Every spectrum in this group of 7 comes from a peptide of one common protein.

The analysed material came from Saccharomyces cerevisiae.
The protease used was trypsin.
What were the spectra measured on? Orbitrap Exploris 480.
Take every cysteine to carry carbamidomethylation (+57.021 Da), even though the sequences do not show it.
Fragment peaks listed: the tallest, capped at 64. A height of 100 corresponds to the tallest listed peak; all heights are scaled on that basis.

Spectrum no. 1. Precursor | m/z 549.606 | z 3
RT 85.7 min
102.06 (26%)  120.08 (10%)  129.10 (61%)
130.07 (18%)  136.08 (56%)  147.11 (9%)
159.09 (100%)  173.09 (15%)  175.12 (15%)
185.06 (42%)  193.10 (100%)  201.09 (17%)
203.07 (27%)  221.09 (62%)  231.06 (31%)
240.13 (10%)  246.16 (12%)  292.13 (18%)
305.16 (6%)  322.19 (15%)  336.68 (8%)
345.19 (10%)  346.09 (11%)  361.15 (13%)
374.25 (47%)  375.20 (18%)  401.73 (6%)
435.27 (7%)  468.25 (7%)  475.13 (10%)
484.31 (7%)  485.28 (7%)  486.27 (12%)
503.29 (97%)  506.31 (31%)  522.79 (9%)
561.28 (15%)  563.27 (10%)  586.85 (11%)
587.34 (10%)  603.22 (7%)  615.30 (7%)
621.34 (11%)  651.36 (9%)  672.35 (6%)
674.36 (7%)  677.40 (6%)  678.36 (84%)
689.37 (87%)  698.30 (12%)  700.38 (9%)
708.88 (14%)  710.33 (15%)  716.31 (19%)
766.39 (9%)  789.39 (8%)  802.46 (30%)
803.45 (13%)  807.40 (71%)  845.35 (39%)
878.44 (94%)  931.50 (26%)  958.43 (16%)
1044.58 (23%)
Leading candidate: DDDEKLELWEARK
Reliability: high, 99%
Fragment matches: immonium E = 102.06, y1-H2O = 129.10, y1 = 147.11, immonium W = 159.09, EA-CO internal = 173.09, EA internal = 201.09, a2 = 203.07, b2 = 231.06, y5-NH3 2+ = 336.68, y5 2+ = 345.19, b3 = 346.09, y3 = 374.25, y6 2+ = 401.73, b4 = 475.13, KLEL internal = 484.31, y4-H2O = 485.28, y4-NH3 = 486.27, y4 = 503.29, y8 2+ = 522.79, y9 2+ = 586.85, b5 = 603.22, y10 2+ = 651.36, y5-NH3 = 672.35, y5 = 689.37, b6-H2O = 698.30, y11 2+ = 708.88, b6 = 716.31, y12 2+ = 766.39, y6 = 802.46, b7 = 845.35, y7 = 931.50, b8 = 958.43, y8 = 1044.58

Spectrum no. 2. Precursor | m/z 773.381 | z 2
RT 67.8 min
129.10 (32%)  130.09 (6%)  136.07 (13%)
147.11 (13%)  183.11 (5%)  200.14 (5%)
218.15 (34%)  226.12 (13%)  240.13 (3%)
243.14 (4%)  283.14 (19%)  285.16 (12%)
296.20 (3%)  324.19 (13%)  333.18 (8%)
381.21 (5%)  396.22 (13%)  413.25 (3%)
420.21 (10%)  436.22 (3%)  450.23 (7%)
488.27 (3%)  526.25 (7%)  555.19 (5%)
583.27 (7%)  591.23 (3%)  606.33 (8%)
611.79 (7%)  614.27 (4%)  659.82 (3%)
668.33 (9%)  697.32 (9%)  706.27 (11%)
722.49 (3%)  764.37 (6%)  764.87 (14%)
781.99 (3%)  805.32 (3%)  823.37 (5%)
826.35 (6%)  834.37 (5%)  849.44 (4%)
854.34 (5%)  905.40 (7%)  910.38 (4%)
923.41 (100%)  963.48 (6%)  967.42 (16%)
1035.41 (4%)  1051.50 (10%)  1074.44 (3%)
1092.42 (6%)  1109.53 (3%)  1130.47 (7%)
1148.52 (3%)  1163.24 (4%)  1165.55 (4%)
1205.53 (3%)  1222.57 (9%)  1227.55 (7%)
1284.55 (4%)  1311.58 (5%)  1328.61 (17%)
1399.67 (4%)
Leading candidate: [-17.0265]-QVLGNKPENYSDAK
Reliability: high, 99%
Fragment matches: y1-H2O = 129.10, y1-NH3 = 130.09, immonium Y = 136.07, y1 = 147.11, a2 = 183.11, y2-H2O = 200.14, y2 = 218.15, NK internal = 243.14, LGN internal = 285.16, a3 = 296.20, b3 = 324.19, y3 = 333.18, b4 = 381.21, LGNK internal = 413.25, y4 = 420.21, y9 2+ = 526.25, y5 = 583.27, b6-NH3 = 606.33, y11 2+ = 611.79, y12-NH3 2+ = 659.82, y12 2+ = 668.33, y6 = 697.32, PENYSD internal = 706.27, precursor-H2O 2+ = 764.37, precursor-NH3 2+ = 764.87, y7 = 826.35, b8 = 849.44, y8-H2O = 905.40, y8 = 923.41, b9 = 963.48, y9 = 1051.50, b10-NH3 = 1109.53, y10-NH3 = 1148.52, y10 = 1165.55, y11-NH3 = 1205.53, y11 = 1222.57, b12-NH3 = 1311.58, b12 = 1328.61

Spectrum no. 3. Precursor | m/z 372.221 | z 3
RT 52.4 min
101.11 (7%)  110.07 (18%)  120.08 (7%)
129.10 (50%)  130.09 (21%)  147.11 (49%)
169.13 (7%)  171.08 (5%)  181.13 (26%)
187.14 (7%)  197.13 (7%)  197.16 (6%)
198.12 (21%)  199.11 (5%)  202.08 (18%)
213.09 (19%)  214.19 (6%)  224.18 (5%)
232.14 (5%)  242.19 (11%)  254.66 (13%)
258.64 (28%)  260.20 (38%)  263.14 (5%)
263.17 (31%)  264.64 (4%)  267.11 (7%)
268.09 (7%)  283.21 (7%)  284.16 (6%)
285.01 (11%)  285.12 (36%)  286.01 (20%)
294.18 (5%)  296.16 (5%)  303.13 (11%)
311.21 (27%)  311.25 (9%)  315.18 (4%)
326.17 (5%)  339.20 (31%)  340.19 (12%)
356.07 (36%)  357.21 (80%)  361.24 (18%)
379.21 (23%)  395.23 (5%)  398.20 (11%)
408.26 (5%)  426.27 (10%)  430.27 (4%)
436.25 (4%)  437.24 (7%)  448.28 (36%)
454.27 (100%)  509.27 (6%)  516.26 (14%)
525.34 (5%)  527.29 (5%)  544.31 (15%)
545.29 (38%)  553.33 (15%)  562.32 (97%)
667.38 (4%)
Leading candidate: KIDPVNSTLK
Reliability: high, 99%
Fragment matches: a1 = 101.11, y1-H2O = 129.10, y1-NH3 = 130.09, y1 = 147.11, PV-CO internal = 169.13, PV internal = 197.13, NS internal = 202.08, DP internal = 213.09, a2 = 214.19, b2-H2O = 224.18, b2 = 242.19, y2 = 260.20, NST-H2O internal = 285.12, NST internal = 303.13, b3-H2O = 339.20, b3-NH3 = 340.19, b3 = 357.21, y3 = 361.24, PVNS internal = 398.20, a4 = 426.27, y4-H2O = 430.27, b4-H2O = 436.25, y8 2+ = 437.24, y4 = 448.28, b4 = 454.27, y5-H2O = 544.31, y5-NH3 = 545.29, b5 = 553.33, y5 = 562.32, b6 = 667.38

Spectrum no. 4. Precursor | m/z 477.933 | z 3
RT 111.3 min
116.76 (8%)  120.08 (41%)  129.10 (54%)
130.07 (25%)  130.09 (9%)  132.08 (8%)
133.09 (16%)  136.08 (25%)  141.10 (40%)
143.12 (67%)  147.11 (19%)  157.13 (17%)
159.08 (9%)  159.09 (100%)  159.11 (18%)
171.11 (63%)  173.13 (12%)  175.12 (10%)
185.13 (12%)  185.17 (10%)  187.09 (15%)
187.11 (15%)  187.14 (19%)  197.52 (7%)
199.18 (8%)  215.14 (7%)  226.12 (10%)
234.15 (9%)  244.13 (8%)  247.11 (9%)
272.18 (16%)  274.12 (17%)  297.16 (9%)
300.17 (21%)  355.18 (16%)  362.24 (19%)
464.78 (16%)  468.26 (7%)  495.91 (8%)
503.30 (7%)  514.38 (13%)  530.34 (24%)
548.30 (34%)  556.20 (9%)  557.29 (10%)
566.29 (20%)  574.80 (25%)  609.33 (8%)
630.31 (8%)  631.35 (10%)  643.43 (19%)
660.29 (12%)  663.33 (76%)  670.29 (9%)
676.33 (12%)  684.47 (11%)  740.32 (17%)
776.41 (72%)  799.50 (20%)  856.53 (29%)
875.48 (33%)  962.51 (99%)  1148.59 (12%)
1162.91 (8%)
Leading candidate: VALWSVLDADKSK
Reliability: high, 99%
Fragment matches: y1-H2O = 129.10, y1-NH3 = 130.09, a2 = 143.12, y1 = 147.11, AL-CO internal = 157.13, immonium W = 159.09, SV-CO internal = 159.11, b2 = 171.11, AL internal = 185.13, SV internal = 187.11, y2 = 234.15, DK internal = 244.13, LW-CO internal = 272.18, WS internal = 274.12, LW internal = 300.17, y3 = 362.24, y5 = 548.30, y10-NH3 2+ = 566.29, y10 2+ = 574.80, y11 2+ = 631.35, y6 = 663.33, y7 = 776.41, y8 = 875.48, y9 = 962.51, y10 = 1148.59

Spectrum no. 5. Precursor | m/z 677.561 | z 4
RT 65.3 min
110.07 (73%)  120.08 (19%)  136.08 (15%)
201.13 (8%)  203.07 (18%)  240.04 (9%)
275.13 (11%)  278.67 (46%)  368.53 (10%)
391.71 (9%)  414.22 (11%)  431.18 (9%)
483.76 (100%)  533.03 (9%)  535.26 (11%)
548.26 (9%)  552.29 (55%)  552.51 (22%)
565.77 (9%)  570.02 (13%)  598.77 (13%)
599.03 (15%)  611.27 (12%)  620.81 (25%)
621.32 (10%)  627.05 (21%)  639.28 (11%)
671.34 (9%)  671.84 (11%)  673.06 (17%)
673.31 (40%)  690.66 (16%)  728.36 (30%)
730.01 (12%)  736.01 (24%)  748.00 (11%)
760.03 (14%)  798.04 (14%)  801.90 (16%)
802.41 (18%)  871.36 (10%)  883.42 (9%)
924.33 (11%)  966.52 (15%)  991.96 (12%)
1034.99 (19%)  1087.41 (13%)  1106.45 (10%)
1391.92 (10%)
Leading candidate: SDLDAHSDTYFNTHHPSPEQRPR
Reliability: high, 99%
Fragment matches: immonium H = 110.07, immonium F = 120.08, immonium Y = 136.08, b2 = 203.07, HH internal = 275.13, y4 2+ = 278.67, y9 3+ = 368.53, y6 2+ = 391.71, y10 3+ = 414.22, b4 = 431.18, y8 2+ = 483.76, y9 2+ = 552.29, y20 4+ = 598.77, y20 4+ 13C = 599.03, y10 2+ = 620.81, y21 4+ = 627.05, b6 = 639.28, y11 2+ = 671.34, y11 2+ 13C = 671.84, precursor-H2O 4+ = 673.06, precursor-NH3 4+ = 673.31, y12 2+ = 728.36, y18 3+ = 736.01, y20 3+ = 798.04, y13 2+ = 801.90, y13 2+ 13C = 802.41, b15 2+ = 871.36, y14 2+ = 883.42, y8 = 966.52, y17 2+ = 1034.99

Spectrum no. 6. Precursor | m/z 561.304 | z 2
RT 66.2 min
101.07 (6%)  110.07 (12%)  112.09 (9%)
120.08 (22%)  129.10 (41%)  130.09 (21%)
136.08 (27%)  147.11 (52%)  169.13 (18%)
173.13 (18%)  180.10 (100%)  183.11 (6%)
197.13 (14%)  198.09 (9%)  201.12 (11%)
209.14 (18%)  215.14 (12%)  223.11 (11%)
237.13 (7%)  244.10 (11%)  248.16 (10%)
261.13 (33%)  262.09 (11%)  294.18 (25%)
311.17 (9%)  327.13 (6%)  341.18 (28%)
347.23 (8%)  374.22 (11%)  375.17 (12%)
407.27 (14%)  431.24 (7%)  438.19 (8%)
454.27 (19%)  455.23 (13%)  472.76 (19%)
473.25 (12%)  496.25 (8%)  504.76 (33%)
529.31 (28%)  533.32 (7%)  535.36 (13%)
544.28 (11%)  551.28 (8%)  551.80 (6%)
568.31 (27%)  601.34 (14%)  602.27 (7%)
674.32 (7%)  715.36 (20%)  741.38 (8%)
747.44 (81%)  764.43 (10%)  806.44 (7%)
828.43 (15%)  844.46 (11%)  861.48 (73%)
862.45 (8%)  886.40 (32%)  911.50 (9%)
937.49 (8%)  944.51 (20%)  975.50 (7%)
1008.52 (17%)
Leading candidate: IM[+15.9949]NPDKIFK
Reliability: high, 99%
Fragment matches: immonium F = 120.08, y1-H2O = 129.10, y1-NH3 = 130.09, y1 = 147.11, b2-CH4SO = 197.13, b2 = 261.13, y2 = 294.18, b3-CH4SO = 311.17, NPD internal = 327.13, PDK internal = 341.18, y6 2+ = 374.22, b3 = 375.17, y3 = 407.27, y7 2+ = 431.24, PDKI internal = 454.27, NPDK internal = 455.23, y8-CH4SO 2+ = 472.76, y8-NH3 2+ = 496.25, y8 2+ = 504.76, precursor-CH4SO 2+ = 529.31, y4 = 535.36, PDKIF internal = 601.34, y6 = 747.44, b7-CH4SO = 764.43, b7 = 828.43, y7-NH3 = 844.46, y7 = 861.48, b8-CH4SO = 911.50, y8-CH4SO = 944.51, b8 = 975.50, y8 = 1008.52

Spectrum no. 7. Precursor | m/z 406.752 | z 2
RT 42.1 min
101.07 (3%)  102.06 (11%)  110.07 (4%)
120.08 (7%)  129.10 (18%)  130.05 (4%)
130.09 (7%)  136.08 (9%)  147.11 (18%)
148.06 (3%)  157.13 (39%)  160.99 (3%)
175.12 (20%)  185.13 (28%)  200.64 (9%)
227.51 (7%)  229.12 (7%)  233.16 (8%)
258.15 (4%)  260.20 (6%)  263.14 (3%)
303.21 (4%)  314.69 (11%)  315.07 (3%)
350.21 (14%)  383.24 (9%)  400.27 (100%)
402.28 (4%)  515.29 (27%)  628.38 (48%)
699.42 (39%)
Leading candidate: LAIDPKR
Reliability: high, 99%
Fragment matches: a2 = 157.13, y1 = 175.12, b2 = 185.13, ID internal = 229.12, y4 2+ = 258.15, y2 = 303.21, y5 2+ = 314.69, y6 2+ = 350.21, y3-NH3 = 383.24, y3 = 400.27, y4 = 515.29, y5 = 628.38, y6 = 699.42

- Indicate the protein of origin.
  D-lactate dehydrogenase [cytochrome] 1, mitochondrial (DLD1, P32891).

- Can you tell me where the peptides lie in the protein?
  KIDPVNSTLK (82-91), QVLGNKPENYSDAK (116-129), SDLDAHSDTYFNTHHPSPEQRPR (130-152), DDDEKLELWEARK (425-437), VALWSVLDADKSK (438-450), LAIDPKR (561-567), IMNPDKIFK (568-576).

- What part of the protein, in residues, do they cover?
  89 of 587 amino acid residues (15%).